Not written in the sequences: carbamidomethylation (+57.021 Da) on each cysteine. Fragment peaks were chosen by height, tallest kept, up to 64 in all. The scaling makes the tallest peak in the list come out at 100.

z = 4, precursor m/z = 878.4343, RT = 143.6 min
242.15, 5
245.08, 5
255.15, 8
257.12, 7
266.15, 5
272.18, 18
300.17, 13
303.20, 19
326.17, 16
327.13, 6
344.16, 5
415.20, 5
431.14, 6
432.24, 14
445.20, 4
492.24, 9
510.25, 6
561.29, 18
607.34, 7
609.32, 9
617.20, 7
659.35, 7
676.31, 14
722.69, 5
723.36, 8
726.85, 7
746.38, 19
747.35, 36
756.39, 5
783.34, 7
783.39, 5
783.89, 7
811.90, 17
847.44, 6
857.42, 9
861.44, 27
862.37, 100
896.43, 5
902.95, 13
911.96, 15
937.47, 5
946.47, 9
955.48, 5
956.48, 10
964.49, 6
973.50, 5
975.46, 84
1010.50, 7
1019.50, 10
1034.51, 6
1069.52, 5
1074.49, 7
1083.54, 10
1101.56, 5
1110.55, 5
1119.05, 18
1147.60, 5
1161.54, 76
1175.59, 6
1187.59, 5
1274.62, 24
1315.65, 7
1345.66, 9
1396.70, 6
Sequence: VPEPSVFSCALQHLGVTSQQALWLDADEEGVK, almost certain
Chemical formula: C155H240N40O51S | Calculated mass: 3509.7137 Da | Error: -1.6 ppm | Matched intensity: 81% | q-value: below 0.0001 | Residues the ladder does not order: V1-E3, P4-S5, S8-A10, L11-H13, G30-K32
Fragment matches: 242.15 internal-LQ; 245.08 internal-DE; 257.12 internal-QQ; 272.18 internal-LW-CO; 300.17 internal-LW; 303.20 y3; 326.17 b3; 344.16 internal-SQQ; 415.20 internal-WLD; 431.14 internal-DADE; 432.24 y4; 445.20 internal-TSQQ; 492.24 b5-H2O; 510.25 b5; 561.29 y5; 609.32 b6; 676.31 y6; 726.85 b13^2; 747.35 y7; 756.39 b7; 783.39 b14^2; 783.89 b14^2 M+1; 811.90 b15^2; 861.44 b16^2; 862.37 y8; 902.95 b17-H2O^2; 911.96 b17^2; 946.47 b18-H2O^2; 955.48 b18^2; 975.46 y9; 1010.50 b19-H2O^2; 1019.50 b19^2; 1074.49 b10; 1083.54 b20^2; 1110.55 b21-NH3^2; 1119.05 b21^2; 1161.54 y10; 1175.59 b22^2; 1274.62 y11; 1345.66 y12

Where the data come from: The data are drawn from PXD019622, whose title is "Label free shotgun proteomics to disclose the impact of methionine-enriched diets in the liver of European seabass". Sample from Dicentrarchus labrax. Sample conditions: material: liver; time: 85 days of feeding. The digesting enzyme was trypsin. The peptides were measured on Q Exactive.